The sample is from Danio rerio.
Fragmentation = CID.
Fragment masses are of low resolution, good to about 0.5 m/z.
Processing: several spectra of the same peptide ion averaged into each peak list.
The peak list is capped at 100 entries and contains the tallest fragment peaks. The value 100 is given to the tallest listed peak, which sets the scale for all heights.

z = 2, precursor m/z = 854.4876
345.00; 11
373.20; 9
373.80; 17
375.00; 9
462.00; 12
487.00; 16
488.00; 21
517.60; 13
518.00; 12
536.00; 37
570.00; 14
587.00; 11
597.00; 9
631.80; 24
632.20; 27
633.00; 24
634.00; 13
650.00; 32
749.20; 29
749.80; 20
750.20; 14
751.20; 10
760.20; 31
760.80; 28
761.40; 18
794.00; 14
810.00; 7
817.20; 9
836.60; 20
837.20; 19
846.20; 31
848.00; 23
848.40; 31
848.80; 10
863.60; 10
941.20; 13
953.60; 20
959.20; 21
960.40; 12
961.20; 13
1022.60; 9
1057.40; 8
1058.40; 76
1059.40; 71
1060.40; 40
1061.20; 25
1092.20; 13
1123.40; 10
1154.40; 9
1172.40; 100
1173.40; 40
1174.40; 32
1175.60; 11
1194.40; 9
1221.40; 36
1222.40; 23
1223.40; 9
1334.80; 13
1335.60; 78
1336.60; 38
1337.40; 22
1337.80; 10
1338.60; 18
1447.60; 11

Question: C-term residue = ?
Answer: Lysine (K)

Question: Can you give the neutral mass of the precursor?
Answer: Using (m/z − 1.00728) × 2, the mass is 1706.961 Da.

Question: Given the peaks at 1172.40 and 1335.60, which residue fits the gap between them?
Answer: A difference of 163.20 is observed; it matches tyrosine (Y), residue mass 163.06.

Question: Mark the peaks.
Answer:
y4	487.00
y6 +YV	749.20
y9 +PVI	1058.40
y10 +N	1172.40
y11 +Y	1335.60
y13^2+ +AL	760.20
b5	536.00
b6 +N	650.00
b8 +PV	846.20
b9 +I	959.20
b11 +YV	1221.40
b13 +LL	1447.60
b5-H2O	518.00
b9-H2O	941.20
a4	345.00
y10 iso1	1173.40
b11 iso1	1222.40
y11 iso1	1336.60

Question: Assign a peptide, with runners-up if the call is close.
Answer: TSALYNPVIYVLLNK
Posterior probability: 0.99

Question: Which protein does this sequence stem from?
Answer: Green-sensitive opsin-4 (opn1mw4, Q9W6A6), residues 297 to 311.

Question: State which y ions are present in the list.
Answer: y4, y6, y9, y10, y11 and y13.

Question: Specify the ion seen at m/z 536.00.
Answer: m/z 536.00: b5, the first 5 residues (TSALY), charge 1+.

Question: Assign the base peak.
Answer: Ion: y10. m/z: 1172.40. Corresponds to the last 10 residues (NPVIYVLLNK), charge 1+.